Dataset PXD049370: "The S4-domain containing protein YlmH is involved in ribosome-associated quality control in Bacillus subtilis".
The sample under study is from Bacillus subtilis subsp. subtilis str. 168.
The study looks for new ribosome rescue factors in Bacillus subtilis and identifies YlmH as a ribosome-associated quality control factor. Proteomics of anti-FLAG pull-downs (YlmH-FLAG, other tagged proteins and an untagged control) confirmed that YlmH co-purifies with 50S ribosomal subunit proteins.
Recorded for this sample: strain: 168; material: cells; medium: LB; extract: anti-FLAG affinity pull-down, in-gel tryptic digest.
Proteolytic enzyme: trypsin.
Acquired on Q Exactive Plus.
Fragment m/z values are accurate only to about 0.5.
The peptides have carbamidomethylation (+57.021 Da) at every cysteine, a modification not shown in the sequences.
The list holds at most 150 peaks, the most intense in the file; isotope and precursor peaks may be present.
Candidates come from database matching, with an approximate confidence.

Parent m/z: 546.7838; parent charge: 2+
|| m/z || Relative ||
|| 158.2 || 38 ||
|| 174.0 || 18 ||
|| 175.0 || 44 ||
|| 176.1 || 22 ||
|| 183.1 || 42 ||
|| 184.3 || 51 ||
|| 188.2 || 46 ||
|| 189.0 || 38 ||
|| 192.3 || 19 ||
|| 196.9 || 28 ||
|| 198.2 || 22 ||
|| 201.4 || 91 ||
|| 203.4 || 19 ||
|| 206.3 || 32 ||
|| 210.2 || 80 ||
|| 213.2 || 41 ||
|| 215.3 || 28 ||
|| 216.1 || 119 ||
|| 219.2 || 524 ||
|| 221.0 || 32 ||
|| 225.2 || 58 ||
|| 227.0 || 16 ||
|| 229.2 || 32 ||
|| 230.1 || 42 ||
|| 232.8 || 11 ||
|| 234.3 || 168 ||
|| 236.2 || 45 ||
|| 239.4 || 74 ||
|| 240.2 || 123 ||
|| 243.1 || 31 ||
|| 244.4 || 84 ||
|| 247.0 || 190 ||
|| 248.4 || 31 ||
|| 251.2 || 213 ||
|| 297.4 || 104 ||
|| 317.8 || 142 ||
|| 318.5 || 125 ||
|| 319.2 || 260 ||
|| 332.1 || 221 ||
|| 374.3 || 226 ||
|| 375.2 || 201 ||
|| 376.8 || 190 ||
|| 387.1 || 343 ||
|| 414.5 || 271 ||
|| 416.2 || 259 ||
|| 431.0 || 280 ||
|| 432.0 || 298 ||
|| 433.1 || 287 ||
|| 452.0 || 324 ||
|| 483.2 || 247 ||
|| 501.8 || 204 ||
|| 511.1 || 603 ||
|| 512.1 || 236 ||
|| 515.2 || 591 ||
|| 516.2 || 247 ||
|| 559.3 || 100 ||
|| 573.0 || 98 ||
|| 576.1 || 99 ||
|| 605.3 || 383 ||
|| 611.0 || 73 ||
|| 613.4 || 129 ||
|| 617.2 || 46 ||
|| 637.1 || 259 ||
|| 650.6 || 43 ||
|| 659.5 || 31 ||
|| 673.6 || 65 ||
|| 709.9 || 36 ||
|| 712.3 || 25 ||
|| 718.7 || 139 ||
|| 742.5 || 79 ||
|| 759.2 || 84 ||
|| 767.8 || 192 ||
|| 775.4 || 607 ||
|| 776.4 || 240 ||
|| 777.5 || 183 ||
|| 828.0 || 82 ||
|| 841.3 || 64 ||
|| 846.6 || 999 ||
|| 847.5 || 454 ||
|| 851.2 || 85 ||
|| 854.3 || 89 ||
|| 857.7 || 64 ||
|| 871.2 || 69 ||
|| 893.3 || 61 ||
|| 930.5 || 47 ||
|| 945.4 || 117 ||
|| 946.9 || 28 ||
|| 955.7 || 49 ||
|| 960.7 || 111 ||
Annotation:
234.3: y2
605.3: y5
775.4: y7
846.6: y8
945.4: y9
247.0: b2
617.2: b6
216.1: y2-H2O
229.2: b2-H2O
219.2: a2
776.4: y7 13C
847.5: y8 13C
Interpretation: M(ox)VAGLEEISK
How sure: near certain, 99%
Calculated monoisotopic mass: 1091.5533 Da
Precursor error: -0.2 ppm
Explained intensity: 29%
Cleavages seen: 6 of 9
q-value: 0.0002
Taxon: Bacillus subtilis